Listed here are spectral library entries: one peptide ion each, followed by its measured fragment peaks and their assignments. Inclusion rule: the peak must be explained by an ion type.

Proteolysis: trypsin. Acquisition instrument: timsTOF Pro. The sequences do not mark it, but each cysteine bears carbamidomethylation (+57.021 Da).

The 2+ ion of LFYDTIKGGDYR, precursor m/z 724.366
338.179 8 y2
567.245 2 y5
640.300 1 b5
667.825 1 y11++
695.346 3 y6
808.424 2 y7
1187.570 4 y10
1447.723 100 p
Posterior probability: 99%